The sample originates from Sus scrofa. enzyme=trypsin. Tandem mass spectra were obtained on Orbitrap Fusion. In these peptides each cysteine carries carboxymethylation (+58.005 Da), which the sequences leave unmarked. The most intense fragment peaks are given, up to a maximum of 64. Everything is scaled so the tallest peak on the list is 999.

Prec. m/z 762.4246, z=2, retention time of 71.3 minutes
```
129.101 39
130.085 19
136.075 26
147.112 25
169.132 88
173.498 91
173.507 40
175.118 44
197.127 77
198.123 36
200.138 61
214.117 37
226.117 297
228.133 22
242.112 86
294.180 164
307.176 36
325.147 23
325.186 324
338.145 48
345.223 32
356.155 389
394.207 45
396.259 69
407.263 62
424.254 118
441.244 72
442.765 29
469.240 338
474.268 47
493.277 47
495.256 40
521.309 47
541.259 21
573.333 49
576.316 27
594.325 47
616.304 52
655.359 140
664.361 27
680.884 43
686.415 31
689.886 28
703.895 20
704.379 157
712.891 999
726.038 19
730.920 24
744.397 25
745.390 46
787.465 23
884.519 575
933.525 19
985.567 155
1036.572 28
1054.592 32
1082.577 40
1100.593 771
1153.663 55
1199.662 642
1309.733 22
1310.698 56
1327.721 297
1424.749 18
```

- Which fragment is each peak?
  175.118 y1+ +R, 345.223 y3+ +VA, 474.268 y4+ +E, 573.333 y5+ +V, 686.415 y6+ +L, 787.465 y7+ +T, 884.519 y8+ +P, 442.765 y8++, 985.567 y9+ +T, 1100.593 y10+ +S(fo), 1199.662 y11+ +V, 1327.721 y12+ +Q, 664.361 y12++, 1424.749 y13+ +P, 712.891 y13++, 197.127 b2+ +VP, 325.186 b3+ +Q, 424.254 b4+ +V, 1082.577 y10-H2O+, 1310.698 y12-NH3+, 655.359 y12-H2O++, 704.379 y13-NH3++, 307.176 b3-H2O+, 169.132 a2+, 396.259 a4+, 198.123 int(PQ-CO), 200.138 int(QV-CO), 226.117 int(PQ), 228.133 int(QV), 541.259 int(PQVS(fo)T)

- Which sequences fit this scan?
  * VPQVS(fo)TPTLVEVAR	0.90

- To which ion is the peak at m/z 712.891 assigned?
  The signal at m/z 712.891 is annotated y13++: the last 13 residues (PQVSTPTLVEVAR), charge 2+.

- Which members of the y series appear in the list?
  y1, y3, y4, y5, y6, y7, y8, y9, y10, y11, y12 and y13.

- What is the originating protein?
  Albumin (ALB, P08835), residues 438 to 451; it is shared, with other genes numbering 25.

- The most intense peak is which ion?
  m/z 712.891 = y13++; the last 13 residues (PQVSTPTLVEVAR), charge 2+.